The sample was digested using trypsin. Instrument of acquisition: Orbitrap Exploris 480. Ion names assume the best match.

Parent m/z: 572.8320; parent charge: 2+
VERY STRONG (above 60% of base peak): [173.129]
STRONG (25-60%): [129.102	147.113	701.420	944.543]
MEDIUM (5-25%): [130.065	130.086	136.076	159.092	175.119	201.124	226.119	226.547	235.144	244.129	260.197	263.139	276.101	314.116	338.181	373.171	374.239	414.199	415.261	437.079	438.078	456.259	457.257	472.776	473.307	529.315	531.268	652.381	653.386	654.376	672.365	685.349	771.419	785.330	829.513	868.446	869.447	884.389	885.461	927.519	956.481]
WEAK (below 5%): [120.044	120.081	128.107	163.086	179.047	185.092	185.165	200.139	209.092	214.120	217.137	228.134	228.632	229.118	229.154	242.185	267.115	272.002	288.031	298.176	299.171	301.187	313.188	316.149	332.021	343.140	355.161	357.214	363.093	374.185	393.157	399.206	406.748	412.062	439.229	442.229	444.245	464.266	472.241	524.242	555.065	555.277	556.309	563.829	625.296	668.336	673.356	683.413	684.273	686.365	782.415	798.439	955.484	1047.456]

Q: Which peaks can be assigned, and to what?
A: 147.113 is y1; 260.197 is y2; 374.239 is y3; 473.307 is y4; 701.420 is y6; 829.513 is y7; 415.261 is y7^2; 944.543 is y8; 472.776 is y8^2; 529.315 is y9^2; 201.124 is b2; 316.149 is b3; 444.245 is b4; 672.365 is b6; 771.419 is b7; 885.461 is b8; 129.102 is y1-H2O; 130.086 is y1-NH3; 242.185 is y2-H2O; 357.214 is y3-NH3; 683.413 is y6-H2O; 406.748 is y7-NH3^2; 927.519 is y8-NH3; 464.266 is y8-NH3^2; 555.277 is b5-H2O; 868.446 is b8-NH3; 173.129 is a2; 563.829 is parent-H2O^2; 200.139 is int NL-CO; 214.120 is int VN; 228.134 is int NL; 229.118 is int ID; 244.129 is int DK; 313.188 is int VVN; 355.161 is int DKE-H2O; 373.171 is int DKE; 442.229 is int EVVN; 472.241 is int DKEV

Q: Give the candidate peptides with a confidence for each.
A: SIDKEVVNLK
Assignment confidence: firm
Not ruled out: none

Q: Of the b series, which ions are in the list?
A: b2, b3, b4, b6, b7 and b8.

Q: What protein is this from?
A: SLH domain-containing protein (CBS1_02230, A0ABX5QR12), residues 681 to 690.